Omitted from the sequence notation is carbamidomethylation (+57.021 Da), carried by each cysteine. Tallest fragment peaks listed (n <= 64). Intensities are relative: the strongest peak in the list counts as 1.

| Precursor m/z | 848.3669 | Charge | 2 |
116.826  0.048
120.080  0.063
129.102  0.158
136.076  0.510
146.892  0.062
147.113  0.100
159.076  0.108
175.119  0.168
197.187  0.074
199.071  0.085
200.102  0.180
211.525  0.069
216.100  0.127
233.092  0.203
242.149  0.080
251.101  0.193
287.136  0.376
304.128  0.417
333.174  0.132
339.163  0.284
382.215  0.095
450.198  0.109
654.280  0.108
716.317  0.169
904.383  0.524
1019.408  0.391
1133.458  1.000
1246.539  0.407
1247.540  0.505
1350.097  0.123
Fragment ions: y1 (175.119); y5 (716.317); y7 (904.383); y8 (1019.408); y9 (1133.458); y10 (1246.539); b2 (251.101); b4 (450.198); b2-H2O (233.092); b3-H2O (304.128); internal SA (159.076); internal AQ (200.102); internal QI (242.149); internal SAQ (287.136); immonium F (120.080); immonium Y (136.076); y10 isotope (1247.540)
Suggested sequence: YSAQINDGMCYAFR (99%)
Formula: C73H106N20O23S2
Calculated mass: 1694.7181 Da
Matched intensity: 79%
Cleavages seen: 7 of 13
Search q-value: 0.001
Precursor neutral mass: 1694.719 Da

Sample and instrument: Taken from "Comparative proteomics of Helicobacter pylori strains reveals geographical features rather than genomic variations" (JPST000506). Sample details: organism: Helicobacter pylori. Proteins were cut into peptides with trypsin.